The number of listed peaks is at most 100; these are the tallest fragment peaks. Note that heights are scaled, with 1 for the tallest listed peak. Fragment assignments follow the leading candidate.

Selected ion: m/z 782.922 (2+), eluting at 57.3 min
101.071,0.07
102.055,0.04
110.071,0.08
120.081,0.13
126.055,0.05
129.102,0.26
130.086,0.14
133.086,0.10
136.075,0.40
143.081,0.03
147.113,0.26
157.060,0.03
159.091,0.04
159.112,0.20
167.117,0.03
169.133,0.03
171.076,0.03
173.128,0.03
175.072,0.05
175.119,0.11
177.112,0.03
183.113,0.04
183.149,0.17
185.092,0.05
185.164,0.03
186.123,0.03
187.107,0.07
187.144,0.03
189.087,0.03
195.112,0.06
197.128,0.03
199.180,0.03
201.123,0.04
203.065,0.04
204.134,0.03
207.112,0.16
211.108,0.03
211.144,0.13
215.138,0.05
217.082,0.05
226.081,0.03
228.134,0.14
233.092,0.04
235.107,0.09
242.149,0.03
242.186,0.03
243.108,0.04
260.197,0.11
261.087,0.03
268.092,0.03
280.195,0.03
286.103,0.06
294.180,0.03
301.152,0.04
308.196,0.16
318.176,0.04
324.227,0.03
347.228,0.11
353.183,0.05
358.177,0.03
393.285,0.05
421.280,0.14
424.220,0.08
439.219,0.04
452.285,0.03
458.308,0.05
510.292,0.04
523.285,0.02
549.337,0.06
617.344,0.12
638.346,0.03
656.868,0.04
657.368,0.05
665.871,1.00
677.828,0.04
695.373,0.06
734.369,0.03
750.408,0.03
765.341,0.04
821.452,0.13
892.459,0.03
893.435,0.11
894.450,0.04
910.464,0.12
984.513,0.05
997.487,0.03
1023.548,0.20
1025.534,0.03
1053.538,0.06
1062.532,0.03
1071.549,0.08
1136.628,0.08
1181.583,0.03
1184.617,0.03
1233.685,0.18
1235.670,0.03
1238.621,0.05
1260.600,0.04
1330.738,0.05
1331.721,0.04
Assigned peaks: y1 at 147.113, y2 at 260.197, y3 at 347.228, y4 at 510.292, y6 at 638.346, y7 at 695.373, y9 at 910.464, y10 at 1023.548, y11 at 1136.628, y12 at 1233.685, y12^2+ at 617.344, y13 at 1330.738, y13^2+ at 665.871, b2 at 235.107, b10 at 984.513, y1-18 at 129.102, y1-17 at 130.086, y2-18 at 242.186, y9-18 at 892.459, y9-17 at 893.435, y13-18^2+ at 656.868, a2 at 207.112, int. PP-28 at 167.117, int. SL-28 at 173.128, int. SL-18 at 183.113, int. PI-28 at 183.149, int. PP at 195.112, int. SL at 201.123, int. PI at 211.144, int. IQ at 242.149, int. PPI at 308.196, int. PII at 324.227, int. YPP at 358.177, int. PPII at 421.280, int. PIIQ at 452.285, int. PPIIQ at 549.337, immonium Q at 101.071, immonium Y at 136.075, y13-18^2+ isotope at 657.368
Best match: AYPPIIQSGGAYSLK (prob. 0.99)
Calculated monoisotopic mass: 1563.8297 Da
Bond coverage: 12 of 14
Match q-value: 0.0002
Source protein: FACT complex subunit spt16 (dre4, Q8IRG6)
Position in protein: 243-257
Protein's organism: Drosophila melanogaster
Stretches of unproven order: A1-Y2, Q7-S8

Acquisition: Sample species: Drosophila melanogaster. Enzyme: trypsin. Setup: Q Exactive, HCD.